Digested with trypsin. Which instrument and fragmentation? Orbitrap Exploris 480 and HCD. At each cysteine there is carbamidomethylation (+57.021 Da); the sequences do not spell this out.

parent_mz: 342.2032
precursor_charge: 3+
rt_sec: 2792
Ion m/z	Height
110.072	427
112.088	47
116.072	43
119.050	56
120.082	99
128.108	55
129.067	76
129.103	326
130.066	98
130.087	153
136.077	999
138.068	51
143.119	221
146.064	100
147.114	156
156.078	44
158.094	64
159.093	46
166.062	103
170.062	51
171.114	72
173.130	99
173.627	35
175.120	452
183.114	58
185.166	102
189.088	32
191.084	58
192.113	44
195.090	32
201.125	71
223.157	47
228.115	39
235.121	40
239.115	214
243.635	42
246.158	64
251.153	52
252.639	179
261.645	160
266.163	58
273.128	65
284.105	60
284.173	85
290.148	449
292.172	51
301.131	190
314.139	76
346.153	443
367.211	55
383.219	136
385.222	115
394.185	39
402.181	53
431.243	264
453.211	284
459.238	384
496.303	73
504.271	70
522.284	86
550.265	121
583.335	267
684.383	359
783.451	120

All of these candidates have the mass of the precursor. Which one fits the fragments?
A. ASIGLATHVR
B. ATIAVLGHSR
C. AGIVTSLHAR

Choice C, AGIVTSLHAR.

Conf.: 99%
Annotated peaks: {"y1": 175.120, "H immonium": 110.072, "y6": 684.383, "y5": 583.335, "y3": 383.219, "y7": 783.451, "b2": 129.067, "y4": 496.303, "y1-NH3": 158.094, "y2": 246.158, "y5++": 292.172, "R-NH3 immonium": 112.088, "y3++": 192.113}